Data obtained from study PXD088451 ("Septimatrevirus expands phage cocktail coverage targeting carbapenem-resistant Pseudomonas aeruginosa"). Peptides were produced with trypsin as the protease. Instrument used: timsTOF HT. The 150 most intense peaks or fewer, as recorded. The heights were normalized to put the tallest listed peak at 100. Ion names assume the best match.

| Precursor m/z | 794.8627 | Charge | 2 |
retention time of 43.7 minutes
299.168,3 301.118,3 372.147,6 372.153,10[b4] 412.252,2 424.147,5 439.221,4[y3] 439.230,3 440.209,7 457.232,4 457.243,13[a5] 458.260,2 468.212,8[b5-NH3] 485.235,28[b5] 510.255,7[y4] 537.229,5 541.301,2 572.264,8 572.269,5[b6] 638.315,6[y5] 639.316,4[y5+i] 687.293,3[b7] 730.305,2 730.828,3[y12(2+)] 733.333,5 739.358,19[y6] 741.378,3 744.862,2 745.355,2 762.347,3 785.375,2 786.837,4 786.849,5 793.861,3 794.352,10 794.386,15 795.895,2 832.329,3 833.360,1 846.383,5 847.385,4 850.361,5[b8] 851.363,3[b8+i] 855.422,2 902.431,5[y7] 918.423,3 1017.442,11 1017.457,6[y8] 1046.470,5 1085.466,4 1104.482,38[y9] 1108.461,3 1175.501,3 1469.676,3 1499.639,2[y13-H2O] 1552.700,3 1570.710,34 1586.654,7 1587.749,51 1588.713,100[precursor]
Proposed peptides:
  AGENISN[Deamidated]YTQAYEK	secure, 99%
Chemical formula: C68H101N17O27
Precursor error: +3.5 ppm
Share of listed intensity explained: 52%
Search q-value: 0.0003
Stretches of unproven order: A1-G2, E3-N4, Y12-K14